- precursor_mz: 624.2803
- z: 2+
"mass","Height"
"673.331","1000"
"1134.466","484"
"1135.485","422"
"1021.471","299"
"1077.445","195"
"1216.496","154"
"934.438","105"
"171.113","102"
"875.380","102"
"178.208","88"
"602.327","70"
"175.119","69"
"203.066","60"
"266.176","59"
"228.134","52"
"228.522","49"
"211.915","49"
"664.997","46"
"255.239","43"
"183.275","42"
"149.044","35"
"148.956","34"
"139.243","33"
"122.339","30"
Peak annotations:
* 673.331 = y5
* 1134.466 = y10
* 1077.445 = y9
* 171.113 = b2
* 875.380 = y7
* 203.066 = internal SD
First choice: IGSDSDPENWK
Chance of being right: 0.90
Also possible: nothing close
Calculated monoisotopic mass: 1246.5466 Da | Precursor mass error: -0.4 ppm | Intensity explained: 54% | Bond coverage: 4 of 10 | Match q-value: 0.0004 | Protein match: L-lactate dehydrogenase (LOC113506948, A0A5H1ZR53) | Residues: 250-260 | Measured neutral mass: 1246.546 Da | Order taken from the database: S3-D4, S5-D6, P7-K11

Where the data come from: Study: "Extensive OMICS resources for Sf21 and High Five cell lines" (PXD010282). The study covers Spodoptera frugiperda and Trichoplusia ni. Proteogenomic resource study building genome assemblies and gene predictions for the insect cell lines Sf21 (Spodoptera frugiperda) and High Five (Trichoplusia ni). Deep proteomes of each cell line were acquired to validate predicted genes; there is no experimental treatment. Recorded for this sample: strain: High Five; material: cells; extract: tryptic peptides, high pH reversed-phase prefractionated; method: MaxQuant Andromeda peak list, HCD FTMS. Protein cleavage by trypsin. Fragment m/z values are singly charged equivalents where a charge could be assigned, and as recorded otherwise.